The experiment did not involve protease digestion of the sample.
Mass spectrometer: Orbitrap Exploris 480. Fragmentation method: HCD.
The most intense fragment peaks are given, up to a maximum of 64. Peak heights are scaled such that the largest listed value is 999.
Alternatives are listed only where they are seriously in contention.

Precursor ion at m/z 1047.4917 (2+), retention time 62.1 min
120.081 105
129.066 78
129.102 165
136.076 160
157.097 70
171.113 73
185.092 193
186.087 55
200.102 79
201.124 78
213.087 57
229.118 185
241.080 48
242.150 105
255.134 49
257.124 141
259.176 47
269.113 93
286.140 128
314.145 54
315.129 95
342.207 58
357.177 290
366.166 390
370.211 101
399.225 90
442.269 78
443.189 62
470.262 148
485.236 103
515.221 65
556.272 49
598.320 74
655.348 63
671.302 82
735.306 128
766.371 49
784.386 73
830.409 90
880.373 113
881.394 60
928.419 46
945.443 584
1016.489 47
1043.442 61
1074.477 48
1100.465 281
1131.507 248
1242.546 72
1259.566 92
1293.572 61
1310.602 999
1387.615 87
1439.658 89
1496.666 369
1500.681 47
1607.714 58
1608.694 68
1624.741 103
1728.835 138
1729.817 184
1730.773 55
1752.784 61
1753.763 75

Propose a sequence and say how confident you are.
* LDIGAQGEPLGYRQDDPSY [99%]

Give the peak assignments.
269.113 -> y2, 366.166 -> y3, 880.373 -> y7, 1043.442 -> y8, 1100.465 -> y9, 1310.602 -> y11, 1439.658 -> y12, 1496.666 -> y13, 1624.741 -> y14, 1752.784 -> y16, 229.118 -> b2, 342.207 -> b3, 399.225 -> b4, 470.262 -> b5, 598.320 -> b6, 655.348 -> b7, 784.386 -> b8, 1728.835 -> b16, 1293.572 -> y11-NH3, 1607.714 -> y14-NH3, 766.371 -> b8-H2O, 201.124 -> a2, 442.269 -> a5, 129.066 -> int(GA), 157.097 -> int(PS-CO), 171.113 -> int(IG), 185.092 -> int(PS), 186.087 -> int(QG), 200.102 -> int(AQ), 213.087 -> int(DP), 242.150 -> int(IGA), 257.124 -> int(GAQ), 286.140 -> int(DIG), 314.145 -> int(GAQG), 315.129 -> int(QGE), 357.177 -> int(DIGA), 370.211 -> int(IGAQ), 515.221 -> int(RQDD), 136.076 -> immonium Y